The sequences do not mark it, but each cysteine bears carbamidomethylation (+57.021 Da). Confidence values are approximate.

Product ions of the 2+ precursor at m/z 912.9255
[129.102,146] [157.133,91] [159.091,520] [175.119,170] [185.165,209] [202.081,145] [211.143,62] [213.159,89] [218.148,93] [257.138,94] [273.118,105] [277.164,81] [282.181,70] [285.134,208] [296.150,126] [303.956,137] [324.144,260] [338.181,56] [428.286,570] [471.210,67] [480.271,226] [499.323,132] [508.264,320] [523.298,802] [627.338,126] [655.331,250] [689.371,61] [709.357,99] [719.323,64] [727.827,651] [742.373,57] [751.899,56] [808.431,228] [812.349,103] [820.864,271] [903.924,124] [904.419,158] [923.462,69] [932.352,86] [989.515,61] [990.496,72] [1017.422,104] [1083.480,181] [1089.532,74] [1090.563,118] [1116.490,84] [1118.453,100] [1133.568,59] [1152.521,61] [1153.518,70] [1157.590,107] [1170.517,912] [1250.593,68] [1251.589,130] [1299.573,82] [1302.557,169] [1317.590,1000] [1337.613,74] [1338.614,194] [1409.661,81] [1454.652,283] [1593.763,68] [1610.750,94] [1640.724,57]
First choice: ALWHFSCDVADGKYR
Confidence in the match: near certain
Elemental formula: C82H117N23O23S | Mass error: -2.7 ppm | Cleavages seen: 11 of 14 | Organism: Mus musculus | Stretches of unproven order: A1-L2, A10-D11, G12-K13
What each peak is:
175.119  y_1+
338.181  y_2+
523.298  y_4+
709.357  y_6+
808.431  y_7+
923.462  y_8+
1083.480  y_9+
1170.517  y_10+
1317.590  y_11+
1454.652  y_12+
727.827  y_12++
1640.724  y_13+
820.864  y_13++
508.264  b_4+
655.331  b_5+
742.373  b_6+
1017.422  b_8+
1116.490  b_9+
1302.557  b_11+
1152.521  y_10-H2O+
1299.573  y_11-H2O+
719.323  y_12-NH3++
812.349  y_13-NH3++
157.133  a_2+
480.271  a_4+
627.338  a_5+
903.924  parent-H2O++
904.419  parent-NH3++
257.138  int(HF-CO)
285.134  int(HF)
296.150  int(WH-CO)
324.144  int(WH)
471.210  int(WHF)
159.091  W immonium
1153.518  y_10-H2O+ 13C

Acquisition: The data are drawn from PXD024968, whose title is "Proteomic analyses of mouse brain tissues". organism=Mus musculus. The proteins underwent trypsin digestion. Fragmentation by HCD; spectra measured on Q Exactive HF.